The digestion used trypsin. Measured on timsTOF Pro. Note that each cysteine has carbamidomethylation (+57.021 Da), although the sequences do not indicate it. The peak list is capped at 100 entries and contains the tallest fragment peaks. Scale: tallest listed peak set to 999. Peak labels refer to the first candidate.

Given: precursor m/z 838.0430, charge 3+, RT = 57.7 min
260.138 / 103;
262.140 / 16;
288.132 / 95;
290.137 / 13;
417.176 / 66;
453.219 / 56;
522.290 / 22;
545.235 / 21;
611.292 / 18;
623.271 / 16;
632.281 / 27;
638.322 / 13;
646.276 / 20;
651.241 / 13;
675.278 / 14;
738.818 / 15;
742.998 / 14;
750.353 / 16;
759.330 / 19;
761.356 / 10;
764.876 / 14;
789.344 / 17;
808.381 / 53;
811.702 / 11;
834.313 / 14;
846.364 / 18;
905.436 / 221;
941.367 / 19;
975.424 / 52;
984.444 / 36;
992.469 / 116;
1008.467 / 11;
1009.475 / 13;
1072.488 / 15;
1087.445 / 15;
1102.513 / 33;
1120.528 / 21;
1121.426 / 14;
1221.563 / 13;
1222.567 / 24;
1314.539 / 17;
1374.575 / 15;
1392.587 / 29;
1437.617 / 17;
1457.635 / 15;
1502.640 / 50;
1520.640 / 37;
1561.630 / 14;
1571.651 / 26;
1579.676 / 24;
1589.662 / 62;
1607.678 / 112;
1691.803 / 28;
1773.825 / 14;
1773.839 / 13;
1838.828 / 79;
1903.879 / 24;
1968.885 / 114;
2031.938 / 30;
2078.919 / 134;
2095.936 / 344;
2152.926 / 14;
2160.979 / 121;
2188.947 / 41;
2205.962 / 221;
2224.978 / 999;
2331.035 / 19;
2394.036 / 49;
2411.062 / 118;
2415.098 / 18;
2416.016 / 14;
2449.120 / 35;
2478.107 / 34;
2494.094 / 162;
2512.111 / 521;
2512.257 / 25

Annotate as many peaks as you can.
262.140 (y2 +DK), 522.290 (y4 +FI), 808.381 (y7 +GND), 905.436 (y8 +P), 453.219 (y8++), 992.469 (y9 +S), 1120.528 (y10 +Q), 1221.563 (y11 +T), 611.292 (y11++), 764.876 (y14++ +HGL), 1691.803 (y15 +Y), 1838.828 (y16 +M(+15.99)), 984.444 (y17++ +E), 2095.936 (y18 +Q), 2224.978 (y19 +E), 2411.062 (y20 +W), 288.132 (b2 +TW), 417.176 (b3 +E), 545.235 (b4 +Q), 1121.426 (b8), 646.276 (b10++ +GL), 1392.587 (b11 +T), 1520.640 (b12 +Q), 1607.678 (b13 +S), 1102.513 (y10-H2O), 1903.879 (y17-CH4SO), 2031.938 (y18-CH4SO), 2078.919 (y18-NH3), 2160.979 (y19-CH4SO), 2394.036 (y20-NH3), 1374.575 (b11-H2O), 1502.640 (b12-H2O), 1589.662 (b13-H2O), 260.138 (a2), 1579.676 (a13), 2512.111 (prec)

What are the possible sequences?
* TWEQEM(+15.99)YHGLTQSPGNDFIDK - confident

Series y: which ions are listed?
y2, y4, y7, y8, y9, y10, y11, y14, y15, y16, y17, y18, y19 and y20.